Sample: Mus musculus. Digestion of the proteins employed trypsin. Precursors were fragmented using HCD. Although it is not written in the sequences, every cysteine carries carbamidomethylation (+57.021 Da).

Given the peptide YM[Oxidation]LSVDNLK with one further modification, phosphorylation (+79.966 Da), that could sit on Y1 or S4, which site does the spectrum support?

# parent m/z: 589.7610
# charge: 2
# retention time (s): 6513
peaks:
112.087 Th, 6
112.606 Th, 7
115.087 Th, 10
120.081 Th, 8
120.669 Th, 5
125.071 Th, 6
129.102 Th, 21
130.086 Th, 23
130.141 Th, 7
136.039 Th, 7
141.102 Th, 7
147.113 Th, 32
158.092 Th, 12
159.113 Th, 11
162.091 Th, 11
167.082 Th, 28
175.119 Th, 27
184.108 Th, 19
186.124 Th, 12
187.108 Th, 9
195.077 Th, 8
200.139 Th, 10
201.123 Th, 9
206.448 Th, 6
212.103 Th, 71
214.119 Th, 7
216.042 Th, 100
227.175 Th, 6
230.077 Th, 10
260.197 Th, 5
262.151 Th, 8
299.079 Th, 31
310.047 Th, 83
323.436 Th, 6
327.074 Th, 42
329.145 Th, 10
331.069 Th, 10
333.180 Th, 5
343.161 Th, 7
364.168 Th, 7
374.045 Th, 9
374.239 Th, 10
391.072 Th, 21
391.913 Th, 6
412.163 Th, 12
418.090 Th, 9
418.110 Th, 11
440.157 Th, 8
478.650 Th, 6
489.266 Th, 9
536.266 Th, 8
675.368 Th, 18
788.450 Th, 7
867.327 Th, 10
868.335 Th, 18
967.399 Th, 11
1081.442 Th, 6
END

It is on Y1, making the peptide Y[Phospho]M[Oxidation]LSVDNLK. When tested against b2 at 391.072, y6 at 675.368 and y7 at 788.450, the placement at Y1 holds and the placement at S4 does not.

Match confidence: 99%
Interpreted peaks: 129.102 (y1-H2O) | 130.086 (y1-NH3) | 147.113 (y1) | 216.042 (a1) | 260.197 (y2) | 327.074 (b2-CH4SO) | 329.145 (int(VDN)) | 343.161 (int(DNL)) | 374.239 (y3) | 391.072 (b2) | 440.157 (b3-CH4SO) | 489.266 (y4) | 675.368 (y6) | 788.450 (y7)